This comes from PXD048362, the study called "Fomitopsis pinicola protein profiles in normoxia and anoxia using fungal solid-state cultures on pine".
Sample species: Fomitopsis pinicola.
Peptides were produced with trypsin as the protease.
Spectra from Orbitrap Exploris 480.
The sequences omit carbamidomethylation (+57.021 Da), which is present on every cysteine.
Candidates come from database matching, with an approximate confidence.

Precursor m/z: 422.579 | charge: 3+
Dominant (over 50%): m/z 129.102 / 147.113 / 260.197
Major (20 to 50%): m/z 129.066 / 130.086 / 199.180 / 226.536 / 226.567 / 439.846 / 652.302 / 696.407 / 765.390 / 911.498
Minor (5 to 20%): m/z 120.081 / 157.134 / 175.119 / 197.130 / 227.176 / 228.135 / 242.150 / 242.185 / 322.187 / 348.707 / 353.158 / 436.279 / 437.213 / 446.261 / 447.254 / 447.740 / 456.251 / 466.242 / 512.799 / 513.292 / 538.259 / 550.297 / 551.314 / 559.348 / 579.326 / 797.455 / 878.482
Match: GALLNTHLADLK, 99%
PTMs: none; Calculated mass: 1264.7139 Da; Explained intensity: 64%; Cleavages seen: 9 of 11; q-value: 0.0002; Order not shown by the fragments: G1-A2, A9-D10
Identified fragments: b2 129.066; y1-H2O 129.102; y1-NH3 130.086; y1 147.113; internal LL-CO 199.180; internal LL 227.176; internal LN 228.135; b3 242.150; y2-H2O 242.185; y2 260.197; internal HLA 322.187; y6++ 348.707; internal NTH 353.158; internal HLAD 437.213; y4 446.261; y8-NH3++ 447.740; y8++ 456.251; internal LNTH 466.242; y9++ 512.799; b11-H2O++ 551.314; y5 559.348; y6 696.407; y7 797.455; y8 911.498